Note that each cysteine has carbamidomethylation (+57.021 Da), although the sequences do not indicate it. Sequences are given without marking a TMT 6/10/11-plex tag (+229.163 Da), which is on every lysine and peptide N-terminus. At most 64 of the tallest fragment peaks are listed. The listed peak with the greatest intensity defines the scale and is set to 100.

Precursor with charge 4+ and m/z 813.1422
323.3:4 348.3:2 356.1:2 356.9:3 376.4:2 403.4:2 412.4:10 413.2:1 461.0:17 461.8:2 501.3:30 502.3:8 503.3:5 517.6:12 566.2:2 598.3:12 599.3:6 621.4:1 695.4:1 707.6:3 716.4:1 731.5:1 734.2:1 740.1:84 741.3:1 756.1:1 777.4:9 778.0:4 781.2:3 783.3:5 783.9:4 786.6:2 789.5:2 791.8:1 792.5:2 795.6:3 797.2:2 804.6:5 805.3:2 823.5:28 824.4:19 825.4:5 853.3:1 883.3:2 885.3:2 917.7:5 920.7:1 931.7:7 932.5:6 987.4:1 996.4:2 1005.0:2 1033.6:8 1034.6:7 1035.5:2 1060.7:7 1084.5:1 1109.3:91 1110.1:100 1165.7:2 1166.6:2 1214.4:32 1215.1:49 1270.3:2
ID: no reliable match
Precursor neutral mass: 3248.540 Da

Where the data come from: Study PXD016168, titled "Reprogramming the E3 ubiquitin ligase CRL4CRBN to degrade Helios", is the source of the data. organism=Homo sapiens. Recorded for this sample: run type: fraction series; strain: Jurkat; material: cells; health: T-cell acute lymphoblastic leukemia cell line; time: 4 hours; tmt channels: vehicle (DMSO) x3, ALV1 1 µM, ALV2 1 µM; fraction: 2. Digested with trypsin. Fragmentation by CID; spectra measured on Orbitrap Fusion Lumos. The fragment scans are low resolution (about ±0.5 m/z).